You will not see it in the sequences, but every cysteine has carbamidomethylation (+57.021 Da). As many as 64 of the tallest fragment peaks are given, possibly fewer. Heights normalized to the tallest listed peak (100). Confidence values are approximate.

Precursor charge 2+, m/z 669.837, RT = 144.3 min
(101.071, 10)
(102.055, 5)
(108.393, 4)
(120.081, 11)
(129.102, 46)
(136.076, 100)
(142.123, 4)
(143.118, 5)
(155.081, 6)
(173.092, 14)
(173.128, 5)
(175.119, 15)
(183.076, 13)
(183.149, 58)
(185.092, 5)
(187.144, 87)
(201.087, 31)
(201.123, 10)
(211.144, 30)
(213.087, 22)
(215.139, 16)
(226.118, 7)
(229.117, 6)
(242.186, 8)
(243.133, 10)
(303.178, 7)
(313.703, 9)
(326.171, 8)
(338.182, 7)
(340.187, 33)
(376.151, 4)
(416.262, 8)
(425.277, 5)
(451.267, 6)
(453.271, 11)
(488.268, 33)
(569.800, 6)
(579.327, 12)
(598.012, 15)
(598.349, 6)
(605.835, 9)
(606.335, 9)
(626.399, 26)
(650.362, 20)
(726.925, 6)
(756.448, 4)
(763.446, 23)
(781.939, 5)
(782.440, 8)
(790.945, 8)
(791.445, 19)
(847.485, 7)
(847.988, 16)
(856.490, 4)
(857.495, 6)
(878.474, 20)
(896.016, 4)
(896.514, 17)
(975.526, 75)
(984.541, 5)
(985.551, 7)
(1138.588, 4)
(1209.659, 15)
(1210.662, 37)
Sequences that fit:
#1 EAYPDLAQLYR - 99%
Formula: C61H91N15O19; Bond coverage: 9 of 10; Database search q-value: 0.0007; Stretches of unproven order: E1-A2
Peaks accounted for:
immonium Y 136.08
y(8)+ 975.53
y(8)++ 488.27
b(2)+ 201.09
y(6)+ 763.45
y(7)+ 878.47
y(5)+ 650.36
y(1)+ 175.12
a(2)+ 173.09
b(2)-H2O+ 183.08
y(4)+ 579.33
immonium Q 101.07
internal PDL 326.17
y(2)+ 338.18
y(3)+ 451.27
y(9)++ 569.80
a(1)+ 102.06
y(9)+ 1138.59
internal YPD 376.15

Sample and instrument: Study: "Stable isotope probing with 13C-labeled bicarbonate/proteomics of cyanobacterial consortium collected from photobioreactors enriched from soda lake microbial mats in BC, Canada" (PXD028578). Sample origin: Phormidium sp. OSCR. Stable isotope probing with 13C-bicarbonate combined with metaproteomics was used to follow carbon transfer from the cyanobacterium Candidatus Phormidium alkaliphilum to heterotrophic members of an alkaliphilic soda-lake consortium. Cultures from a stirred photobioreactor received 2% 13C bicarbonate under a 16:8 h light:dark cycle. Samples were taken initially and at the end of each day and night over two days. The proteins underwent trypsin digestion. Setup: Q Exactive, HCD.